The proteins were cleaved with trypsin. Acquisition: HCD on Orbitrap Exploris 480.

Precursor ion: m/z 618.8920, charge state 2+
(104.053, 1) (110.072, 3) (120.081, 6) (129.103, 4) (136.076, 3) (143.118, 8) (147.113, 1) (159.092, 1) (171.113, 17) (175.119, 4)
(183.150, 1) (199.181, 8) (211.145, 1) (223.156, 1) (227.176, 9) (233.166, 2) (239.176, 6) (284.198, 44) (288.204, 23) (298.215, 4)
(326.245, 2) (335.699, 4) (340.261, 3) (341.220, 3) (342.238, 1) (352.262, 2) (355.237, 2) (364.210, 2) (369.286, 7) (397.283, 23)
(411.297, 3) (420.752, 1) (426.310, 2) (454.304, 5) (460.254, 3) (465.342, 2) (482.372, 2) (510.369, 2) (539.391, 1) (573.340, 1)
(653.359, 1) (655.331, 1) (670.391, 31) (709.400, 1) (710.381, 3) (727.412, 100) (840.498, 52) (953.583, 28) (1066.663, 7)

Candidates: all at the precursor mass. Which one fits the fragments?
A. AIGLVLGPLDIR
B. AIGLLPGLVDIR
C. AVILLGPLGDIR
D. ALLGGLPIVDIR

Candidate C.

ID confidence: near certain
Peaks accounted for: 143.12 is a2 | 171.11 is b2 | 175.12 is y1 | 183.15 is internal PL-CO | 199.18 is internal IL-CO | 211.15 is internal PL | 227.18 is internal IL | 284.20 is b3 | 288.20 is y2 | 326.25 is internal VIL | 335.70 is y6 2+ | 340.26 is internal ILL | 364.21 is y7 2+ | 369.29 is a4 | 397.28 is b4 | 420.75 is y8 2+ | 460.25 is y4 | 482.37 is a5 | 510.37 is b5 | 573.34 is y5 | 653.36 is y6-NH3 | 670.39 is y6 | 709.40 is y7-H2O | 710.38 is y7-NH3 | 727.41 is y7 | 840.50 is y8 | 953.58 is y9 | 1066.66 is y10